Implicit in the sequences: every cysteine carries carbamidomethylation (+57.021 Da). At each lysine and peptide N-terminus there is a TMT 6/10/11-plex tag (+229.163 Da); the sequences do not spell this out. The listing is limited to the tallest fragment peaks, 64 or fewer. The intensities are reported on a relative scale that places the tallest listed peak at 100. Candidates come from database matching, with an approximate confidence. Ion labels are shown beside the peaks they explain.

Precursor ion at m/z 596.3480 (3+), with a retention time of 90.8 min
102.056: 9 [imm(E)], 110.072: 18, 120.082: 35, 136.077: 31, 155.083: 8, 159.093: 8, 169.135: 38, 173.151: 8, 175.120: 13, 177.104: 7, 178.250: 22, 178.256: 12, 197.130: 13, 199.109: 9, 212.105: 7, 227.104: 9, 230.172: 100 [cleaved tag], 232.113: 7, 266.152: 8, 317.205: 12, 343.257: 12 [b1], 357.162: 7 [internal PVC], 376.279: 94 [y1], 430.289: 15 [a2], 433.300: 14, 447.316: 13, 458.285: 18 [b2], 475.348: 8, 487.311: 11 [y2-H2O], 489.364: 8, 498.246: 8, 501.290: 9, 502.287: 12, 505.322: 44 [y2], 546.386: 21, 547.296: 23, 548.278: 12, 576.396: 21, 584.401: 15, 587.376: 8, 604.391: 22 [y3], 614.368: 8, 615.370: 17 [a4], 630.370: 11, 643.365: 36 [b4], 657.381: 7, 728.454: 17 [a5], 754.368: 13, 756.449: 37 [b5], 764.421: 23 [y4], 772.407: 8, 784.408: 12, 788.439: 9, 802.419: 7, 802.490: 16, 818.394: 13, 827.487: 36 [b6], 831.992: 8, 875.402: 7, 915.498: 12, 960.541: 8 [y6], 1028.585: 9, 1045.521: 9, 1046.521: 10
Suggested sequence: LDQGLAPVCVEK, firm, 99%
Precursor error: +8.8 ppm
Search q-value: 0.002
Protein: 4Fe-4S ferredoxin iron-sulfur binding domain protein (Dhaf_0259, B8G0Q8)
Order not shown by the fragments: Q3-G4, P7-V8

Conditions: The sample analysed here came from Desulfitobacterium hafniense DCB-2. Conditions of this sample: strain: DCB-2; material: cells; extract: OFF-Gel peptide fraction; fraction: 02. The protein sample was treated with trypsin for digestion. Peptides were fragmented with HCD and the spectra were recorded on Orbitrap Fusion Lumos.